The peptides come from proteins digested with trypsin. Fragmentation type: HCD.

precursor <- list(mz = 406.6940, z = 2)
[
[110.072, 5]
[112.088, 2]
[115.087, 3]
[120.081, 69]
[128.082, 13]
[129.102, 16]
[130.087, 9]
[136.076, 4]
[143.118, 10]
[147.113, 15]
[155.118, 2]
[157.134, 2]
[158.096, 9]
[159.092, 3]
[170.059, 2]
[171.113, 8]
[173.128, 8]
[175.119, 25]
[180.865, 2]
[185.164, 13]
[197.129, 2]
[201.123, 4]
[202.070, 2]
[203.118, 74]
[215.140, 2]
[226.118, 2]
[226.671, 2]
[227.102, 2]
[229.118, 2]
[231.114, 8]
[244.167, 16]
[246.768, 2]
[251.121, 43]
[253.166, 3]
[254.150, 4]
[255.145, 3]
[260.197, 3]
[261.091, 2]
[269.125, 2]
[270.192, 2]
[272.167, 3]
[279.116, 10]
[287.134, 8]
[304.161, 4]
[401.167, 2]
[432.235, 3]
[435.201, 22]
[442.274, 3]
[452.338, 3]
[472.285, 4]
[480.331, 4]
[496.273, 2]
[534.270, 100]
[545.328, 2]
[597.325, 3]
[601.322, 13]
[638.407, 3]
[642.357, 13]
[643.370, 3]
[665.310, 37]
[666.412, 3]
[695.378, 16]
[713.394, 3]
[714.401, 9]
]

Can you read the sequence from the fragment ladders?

The precursor's neutral mass is 811.373 Da, given m/z 406.6940 and charge 2+.

The y-ion series, read from the C-terminus, with a start of 19.018 (water plus a proton):
y1 175.119: +156.101 = R
y2 304.161: +129.042 = E
y3 435.201: +131.040 = M
y4 534.270: +99.069 = V
y5 665.310: +131.040 = M
From the last y ion to the whole peptide (MH+): 147.07 = F

The peptide assignment is FMVMER, for which the calculated mass is 811.372 Da.

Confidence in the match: firm
Ions assigned:
112.088: imm. R-NH3
120.081: imm. F
175.119: y(1)
231.114: internal-MV
251.121: a(2)
261.091: internal-ME
279.116: b(2)
287.134: y(2)-NH3
304.161: y(2)
435.201: y(3)
534.270: y(4)
665.310: y(5)